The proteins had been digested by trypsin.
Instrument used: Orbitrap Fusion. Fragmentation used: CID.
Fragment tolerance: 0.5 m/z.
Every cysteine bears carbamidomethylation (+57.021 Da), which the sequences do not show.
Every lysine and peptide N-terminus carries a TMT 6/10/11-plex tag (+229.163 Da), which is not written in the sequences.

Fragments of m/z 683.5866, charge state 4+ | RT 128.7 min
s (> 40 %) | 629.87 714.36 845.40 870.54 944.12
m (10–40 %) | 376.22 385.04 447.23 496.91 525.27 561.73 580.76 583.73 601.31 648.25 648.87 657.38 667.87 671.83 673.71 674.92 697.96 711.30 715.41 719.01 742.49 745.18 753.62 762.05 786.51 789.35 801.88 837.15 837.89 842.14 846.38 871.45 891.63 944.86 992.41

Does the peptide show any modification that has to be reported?
The answer is no.

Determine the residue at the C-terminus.
The residue is arginine (R).

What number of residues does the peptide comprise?
Its length is 22 residues.

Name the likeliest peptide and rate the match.
ELELMFGCQVEGDAAETPPRPR (0.99)

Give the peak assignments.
{"y4": 525.27, "y15(3+)": 561.73, "y16(3+)": 580.76, "y11(2+)": 583.73, "b3": 601.31, "y17(3+)": 629.87, "y12(2+)": 648.25, "y13(2+)": 697.96, "y19(3+)": 711.30, "b4": 714.36, "b4 M+1": 715.41, "b10(2+)": 719.01, "y14(2+)": 762.05, "y15(2+)": 842.14, "b5": 845.40, "b5 M+1": 846.38, "y16(2+)": 870.54, "y17(2+)": 944.12, "b6": 992.41}

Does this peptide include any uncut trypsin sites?
No missed sites.

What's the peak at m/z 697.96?
m/z 697.96: y13(2+), the last 13 residues (VEGDAAETPPRPR), charge 2+.

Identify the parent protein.
Dual specificity mitogen-activated protein kinase kinase 1 (MAP2K1, Q02750), residues 270 to 291.